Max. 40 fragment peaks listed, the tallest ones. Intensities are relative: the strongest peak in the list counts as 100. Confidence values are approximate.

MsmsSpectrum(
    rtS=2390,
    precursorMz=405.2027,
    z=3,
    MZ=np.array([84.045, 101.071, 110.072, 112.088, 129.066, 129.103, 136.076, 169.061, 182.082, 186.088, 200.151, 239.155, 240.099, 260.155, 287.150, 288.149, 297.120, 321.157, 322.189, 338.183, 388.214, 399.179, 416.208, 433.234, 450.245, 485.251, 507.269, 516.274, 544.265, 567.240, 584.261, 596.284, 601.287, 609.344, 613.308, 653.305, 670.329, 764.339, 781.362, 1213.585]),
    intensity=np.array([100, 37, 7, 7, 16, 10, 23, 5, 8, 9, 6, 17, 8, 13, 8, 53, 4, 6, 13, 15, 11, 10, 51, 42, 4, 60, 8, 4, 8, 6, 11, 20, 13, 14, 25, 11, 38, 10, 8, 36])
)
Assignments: 182.08 is y1 +Y | 338.18 is y2 +R | 485.25 is y3 +F | 613.31 is y4 +Q | 670.33 is y5 +G | 288.15 is b2 +RM | 416.21 is b3 +Q | 544.27 is b4 +Q | 601.29 is b5 +G | 321.16 is y2-NH3 | 596.28 is y4-NH3 | 653.31 is y5-NH3 | 781.36 is y6-NH3 | 399.18 is b3-NH3 | 584.26 is b5-NH3 | 260.16 is a2 | 388.21 is a3 | 516.27 is a4 | 1213.59 is p | 186.09 is QG internal | 84.05 is imm(Q-NH3) | 101.07 is imm(Q) | 112.09 is imm(R-NH3) | 136.08 is imm(Y)
Possible peptides:
* RMQQGQFRY [99%]
Mods: none
Chemical formula: C52H80N18O14S
Matched intensity: 76%
Backbone bonds with an ion: 7 of 8
From protein: RIB43A-like with coiled-coils protein 1 (RIBC1, Q8N443)
Organism: Homo sapiens
Precursor neutral mass: 1212.586 Da

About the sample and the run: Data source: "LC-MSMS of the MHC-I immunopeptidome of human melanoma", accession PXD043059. Species of origin: Homo sapiens. The sample: extract: MHC class I immunoprecipitated peptides. Which protease was used? None; the peptides were measured undigested. Instrument of acquisition: orbitrap.